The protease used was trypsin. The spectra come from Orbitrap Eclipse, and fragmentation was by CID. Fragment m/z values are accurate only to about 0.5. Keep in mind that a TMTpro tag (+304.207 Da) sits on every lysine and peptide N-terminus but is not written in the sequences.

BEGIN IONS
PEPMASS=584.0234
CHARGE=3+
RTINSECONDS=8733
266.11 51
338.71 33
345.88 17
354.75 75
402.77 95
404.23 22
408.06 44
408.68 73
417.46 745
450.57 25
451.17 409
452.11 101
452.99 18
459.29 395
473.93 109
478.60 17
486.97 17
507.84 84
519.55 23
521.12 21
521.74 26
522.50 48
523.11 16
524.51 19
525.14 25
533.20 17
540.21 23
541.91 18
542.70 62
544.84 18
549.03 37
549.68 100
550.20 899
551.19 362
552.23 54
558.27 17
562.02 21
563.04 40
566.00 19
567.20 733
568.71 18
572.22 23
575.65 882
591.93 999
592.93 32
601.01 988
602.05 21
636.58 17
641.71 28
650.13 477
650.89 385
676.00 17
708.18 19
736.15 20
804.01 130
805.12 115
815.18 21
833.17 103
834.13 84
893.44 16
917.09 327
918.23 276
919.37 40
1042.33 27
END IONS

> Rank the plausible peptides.
EELQLPSVVK, secure, 99%

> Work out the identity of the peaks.
451.17 (y1) | 550.20 (y2) | 736.15 (y4) | 833.17 (y5) | 417.46 (y5(2+)) | 473.93 (y6(2+)) | 563.04 (b2) | 804.01 (b4) | 402.77 (b4(2+)) | 917.09 (b5) | 459.29 (b5(2+)) | 507.84 (b6(2+)) | 601.01 (b8(2+)) | 650.13 (b9(2+)) | 815.18 (y5-18) | 452.11 (y1 iso1)

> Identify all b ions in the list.
b2, b4, b5, b6, b8 and b9.

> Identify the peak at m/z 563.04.
The m/z 563.04 peak is b2, meaning the first 2 residues (EE), charge 1+.

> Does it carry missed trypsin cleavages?
The peptide contains none.